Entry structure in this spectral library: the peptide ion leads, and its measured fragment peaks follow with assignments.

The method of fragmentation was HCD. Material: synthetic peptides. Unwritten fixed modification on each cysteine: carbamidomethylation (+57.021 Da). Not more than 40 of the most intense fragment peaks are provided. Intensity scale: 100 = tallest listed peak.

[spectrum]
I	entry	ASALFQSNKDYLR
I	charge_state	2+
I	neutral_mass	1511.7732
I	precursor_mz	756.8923
175.119,15 "y(1)"
212.102,12 "b(3)-H2O"
230.113,14 "b(3)"
315.200,11 "a(4)"
342.083,6
343.196,20 "b(4)"
451.266,34 "y(3)"
452.264,5
462.269,4 "a(5)"
472.254,5 "b(5)-H2O"
490.263,11 "b(5)"
512.263,8 "y(8)^2"
566.290,13 "y(4)"
585.798,23 "y(9)^2"
618.323,7 "b(6)"
642.340,23 "y(10)^2"
677.859,25 "y(11)^2"
694.387,5 "y(5)"
703.363,4
721.372,9 "y(12)^2"
724.347,9
734.384,5
734.869,9
735.362,7
739.367,10
741.885,4
747.362,24
747.879,83
748.381,100 "prec-NH3^2"
751.004,4
752.078,5
808.427,10 "y(6)"
895.463,30 "y(7)"
1006.497,5 "y(8)-NH3"
1023.515,26 "y(8)"
1024.913,6
1062.523,29 "b(10)"
1170.589,34 "y(9)"
1283.648,4
1338.665,8 "b(12)"
Certainty: 99%

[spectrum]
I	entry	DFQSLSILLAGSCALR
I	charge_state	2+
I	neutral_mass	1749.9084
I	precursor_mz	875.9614
100.184,9
101.341,7
102.309,6
116.386,7
120.081,9 "imm(F)"
154.400,8
168.276,9
186.343,9
211.065,13
235.106,19 "a(2)"
251.377,18
263.108,15 "b(2)"
378.301,20
460.172,22
492.781,17
663.331,29 "y(6)"
712.776,17
734.359,45 "y(7)"
834.742,16
847.445,50 "y(8)"
945.403,16
947.902,16
960.526,100 "y(9)"
1019.995,17
1073.617,38 "y(10)"
1074.583,16
1076.500,18
1160.654,61 "y(11)"
1183.623,25
1184.644,29
1200.080,17
1273.725,23 "y(12)"
1295.824,17
1310.397,19
1421.480,16
1576.974,16
1622.691,19
1675.366,17
1688.594,18
1704.729,16
Certainty: 99%

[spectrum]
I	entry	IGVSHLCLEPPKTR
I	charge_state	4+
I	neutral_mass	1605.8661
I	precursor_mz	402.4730
120.081,2
129.102,8 "int(GV-CO)"
136.076,2
143.118,2 "a(2)"
147.113,2
157.097,2 "int(GV)"
171.113,3 "b(2)"
225.098,2 "int(SH)"
244.165,3
274.121,1 "int(LC)"
299.687,33 "y(5)^2"
327.654,1
355.203,1 "y(6)-H2O^2"
370.199,4
384.197,2 "b(7)^2"
389.725,2
417.560,5 "y(10)^3"
434.720,2
445.242,4
446.570,14 "y(11)^3"
448.717,3
454.247,3
479.593,9 "y(12)^3"
486.922,2
492.597,6
494.272,2 "b(5)"
498.600,100 "y(13)^3"
500.765,4 "y(8)^2"
501.313,11 "y(4)"
510.727,2
538.310,1
557.307,5 "y(9)^2"
598.366,23 "y(5)"
625.836,4 "y(10)^2"
654.302,4
669.352,10 "y(11)^2"
727.409,2 "y(6)"
740.336,1
767.386,6 "b(7)"
896.428,8
Certainty: 99%

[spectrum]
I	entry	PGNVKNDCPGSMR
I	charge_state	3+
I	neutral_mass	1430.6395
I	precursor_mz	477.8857
129.102,24
155.081,10 "b(2)"
175.119,7 "y(1)"
187.144,12
269.124,8 "b(3)"
274.136,36 "y(5)^2"
340.197,7 "a(4)"
354.150,9 "y(6)^2"
363.182,18 "b(7)^2"
368.192,13 "b(4)"
429.199,28
434.683,10 "b(8)-NH3^2"
443.197,20 "b(8)^2"
445.546,8
450.211,15 "y(4)"
451.213,18
456.888,84
468.889,12
471.240,8
471.573,9
471.883,13 "prec-H2O^3"
472.213,55 "prec-NH3^3"
514.283,13
532.733,16 "y(9)^2"
547.265,100 "y(5)"
553.295,11
590.293,7
599.287,13
608.252,8
609.838,30
614.344,8
615.828,31
639.288,24 "y(11)^2"
651.348,28
658.773,17
667.799,74 "y(12)^2"
707.292,14 "y(6)"
718.314,11
885.387,11 "b(8)"
936.363,8 "y(8)"
Certainty: 99%

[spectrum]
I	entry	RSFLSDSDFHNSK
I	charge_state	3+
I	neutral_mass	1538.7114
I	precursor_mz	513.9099
110.071,10 "imm(H)"
120.081,19 "imm(F)"
129.102,23 "y(1)-H2O"
140.070,12
147.113,14 "y(1)"
183.149,10
185.128,10
203.066,12 "int(SD)"
243.126,12 "y(4)^2"
316.660,56 "y(5)^2"
348.186,18 "y(3)"
391.208,40 "b(3)"
417.690,72 "y(7)^2"
421.244,12
434.741,39
475.203,15 "y(8)^2"
475.920,30
485.246,31 "y(4)"
502.234,14
504.292,51 "b(4)"
507.906,100 "prec-H2O^3"
518.720,17 "y(9)^2"
546.360,13
591.324,21 "b(5)"
596.772,15 "b(10)^2"
632.312,28 "y(5)"
653.792,14 "b(11)^2"
664.850,43
697.308,17 "b(12)^2"
702.450,31
706.355,67 "b(6)"
727.361,18
747.339,22 "y(6)"
834.371,22 "y(7)"
842.388,14
888.515,21
908.409,42 "b(8)"
949.398,14 "y(8)"
1036.431,12 "y(9)"
1055.474,16 "b(9)"
Certainty: 99%